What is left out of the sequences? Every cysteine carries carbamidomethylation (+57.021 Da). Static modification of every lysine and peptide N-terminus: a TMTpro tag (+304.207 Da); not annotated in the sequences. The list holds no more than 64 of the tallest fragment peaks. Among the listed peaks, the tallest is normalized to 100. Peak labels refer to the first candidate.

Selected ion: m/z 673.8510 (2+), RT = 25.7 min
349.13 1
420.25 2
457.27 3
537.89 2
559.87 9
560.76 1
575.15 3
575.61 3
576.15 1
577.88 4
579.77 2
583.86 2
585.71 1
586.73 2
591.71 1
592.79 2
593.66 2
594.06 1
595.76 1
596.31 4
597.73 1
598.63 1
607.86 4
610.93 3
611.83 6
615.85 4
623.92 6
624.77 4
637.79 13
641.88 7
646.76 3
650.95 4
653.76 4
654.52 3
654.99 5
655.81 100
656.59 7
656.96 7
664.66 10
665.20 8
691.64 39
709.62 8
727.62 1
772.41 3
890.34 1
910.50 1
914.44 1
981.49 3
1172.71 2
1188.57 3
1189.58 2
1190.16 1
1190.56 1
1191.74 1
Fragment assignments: 664.66 = prec-H2O++ | 772.41 = b4 | 457.27 = y4-NH3
Leading candidate: QHSDTVAER
ID confidence: fairly high
PTMs: only the fixed ones; Calculated mass: 1345.6911 Da; Share of listed intensity explained: 5%; Neutral mass: 1345.687 Da; Residues the ladder does not order: Q1-D4, T5-R9

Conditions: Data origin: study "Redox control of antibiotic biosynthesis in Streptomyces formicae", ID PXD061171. The origin of the sample is Streptomyces formicae. Recorded for this sample: material: whole-cell biomass; medium: SFM agar; time: 5 days growth. The peptides result from digestion with trypsin. The instrument in this experiment was Orbitrap Eclipse; ions were fragmented by CID. Expect fragment mass errors of up to 0.5 m/z.